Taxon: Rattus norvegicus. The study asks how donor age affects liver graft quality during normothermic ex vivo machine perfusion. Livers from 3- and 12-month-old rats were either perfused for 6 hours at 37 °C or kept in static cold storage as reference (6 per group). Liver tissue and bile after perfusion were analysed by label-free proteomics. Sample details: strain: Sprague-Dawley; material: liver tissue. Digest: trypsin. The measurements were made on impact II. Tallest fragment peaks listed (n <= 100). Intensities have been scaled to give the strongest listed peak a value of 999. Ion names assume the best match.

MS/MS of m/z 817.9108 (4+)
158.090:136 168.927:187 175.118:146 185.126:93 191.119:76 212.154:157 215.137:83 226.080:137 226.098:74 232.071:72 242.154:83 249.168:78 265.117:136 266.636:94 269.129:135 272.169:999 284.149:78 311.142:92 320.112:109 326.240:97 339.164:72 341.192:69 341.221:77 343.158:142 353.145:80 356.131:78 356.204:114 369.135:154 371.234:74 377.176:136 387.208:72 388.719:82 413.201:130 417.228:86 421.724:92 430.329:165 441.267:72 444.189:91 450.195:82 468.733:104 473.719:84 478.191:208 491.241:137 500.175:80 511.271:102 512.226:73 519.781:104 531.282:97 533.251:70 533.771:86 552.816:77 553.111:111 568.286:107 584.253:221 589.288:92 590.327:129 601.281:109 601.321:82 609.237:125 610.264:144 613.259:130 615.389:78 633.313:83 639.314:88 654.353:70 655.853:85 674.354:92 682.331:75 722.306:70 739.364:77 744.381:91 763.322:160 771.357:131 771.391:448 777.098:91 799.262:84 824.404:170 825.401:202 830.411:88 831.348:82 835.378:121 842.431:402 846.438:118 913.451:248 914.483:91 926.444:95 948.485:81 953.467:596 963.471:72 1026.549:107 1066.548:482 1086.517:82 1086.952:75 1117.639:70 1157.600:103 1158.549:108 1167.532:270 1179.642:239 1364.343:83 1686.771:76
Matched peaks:
175.118,y1 +R
272.169,y2 +P
601.281,y5 +VDD
771.391,y7 +GL
842.431,y8 +A
421.724,y8²⁺
913.451,y9 +A
1026.549,y10 +I
1157.600,y11 +M
825.401,b7
413.201,b7²⁺
953.467,b8 +Q
1066.548,b9 +L
533.771,b9²⁺
1179.642,b10 +L
590.327,b10²⁺
158.090,y1-NH3
584.253,y5-NH3
269.129,b2-NH3
468.733,b8-NH3²⁺
326.240,internal-LLV
343.158,internal-VDQ
441.267,internal-LLVD
478.191,internal-YENA
Likeliest peptide: EREPELAQLLVDQIYENAMIAAGLVDDPR (90%)
Formula: C142H230N38O48S
Precursor mass error: -9.3 ppm
Intensity explained: 43%
Bonds covered: 12 of 28
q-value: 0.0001
From protein: Heat shock protein 75 kDa, mitochondrial (Trap1, Q5XHZ0)
Protein positions: 661-689
Organism: Rattus norvegicus
Precursor neutral mass: 3267.614 Da
Order not fixed by the main ion series: E1-A7, V11-A18, G23-L24, V25-D27